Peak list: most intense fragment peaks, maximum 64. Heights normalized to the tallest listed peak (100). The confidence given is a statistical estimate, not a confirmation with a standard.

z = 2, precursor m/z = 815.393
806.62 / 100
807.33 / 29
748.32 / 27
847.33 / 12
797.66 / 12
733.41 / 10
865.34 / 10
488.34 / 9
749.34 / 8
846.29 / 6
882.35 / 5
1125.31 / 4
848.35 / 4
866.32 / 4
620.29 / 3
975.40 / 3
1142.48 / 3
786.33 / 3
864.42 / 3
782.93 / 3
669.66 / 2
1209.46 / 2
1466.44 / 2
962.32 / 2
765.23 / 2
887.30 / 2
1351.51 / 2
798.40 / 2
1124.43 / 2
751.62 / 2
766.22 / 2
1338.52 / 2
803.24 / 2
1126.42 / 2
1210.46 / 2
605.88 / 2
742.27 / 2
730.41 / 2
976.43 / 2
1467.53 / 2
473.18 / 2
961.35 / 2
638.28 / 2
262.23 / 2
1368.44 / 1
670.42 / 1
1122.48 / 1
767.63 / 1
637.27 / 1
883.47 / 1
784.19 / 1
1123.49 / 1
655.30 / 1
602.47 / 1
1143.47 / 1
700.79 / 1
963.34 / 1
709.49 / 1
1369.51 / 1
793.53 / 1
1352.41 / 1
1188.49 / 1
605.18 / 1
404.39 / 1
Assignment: QYESFKVPYPEDK, probability 99%
Monoisotopic mass: 1628.7722 Da
Cleavages seen: 7 of 12
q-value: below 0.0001
Protein match: ATP synthase subunit d, mitochondrial (BEMITA_LOCUS1298, A0A9N9ZY25)
Species: Bemisia tabaci
Interpreted peaks:
m/z 806.62: prec-H2O 2+
m/z 807.33: prec-NH3 2+
m/z 748.32: y6
m/z 847.33: y7
m/z 733.41: b12-H2O 2+
m/z 865.34: b7-NH3
m/z 488.34: y8 2+ or y4
m/z 749.34: y6 iso1
m/z 882.35: b7
m/z 1125.31: b9-NH3
m/z 848.35: y7 iso1
m/z 866.32: b7-NH3 iso1
m/z 620.29: b10 2+
m/z 975.40: y8
m/z 1142.48: b9
m/z 864.42: b7-H2O
m/z 669.66: y11 2+
m/z 1209.46: y10
m/z 1466.44: b12-NH3
m/z 962.32: b8-NH3
m/z 765.23: b6-H2O
m/z 1351.51: b11-NH3
m/z 1124.43: b9-H2O
m/z 1126.42: b9-NH3 iso1
m/z 1210.46: y10 iso1
m/z 976.43: y8 iso1
m/z 1467.53: b12-NH3 iso1
m/z 883.47: b7 iso1
m/z 1143.47: b9 iso1
m/z 963.34: b8-NH3 iso1
m/z 1352.41: b11-NH3 iso1

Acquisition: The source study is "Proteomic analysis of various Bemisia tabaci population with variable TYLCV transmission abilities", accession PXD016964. The sample is from Bemisia tabaci. Sample conditions: material: whole adult insects; medium: cotton seedlings. Proteolytic enzyme: trypsin. The measurements were made on LTQ Orbitrap Velos. Fragment tolerance: 0.5 m/z.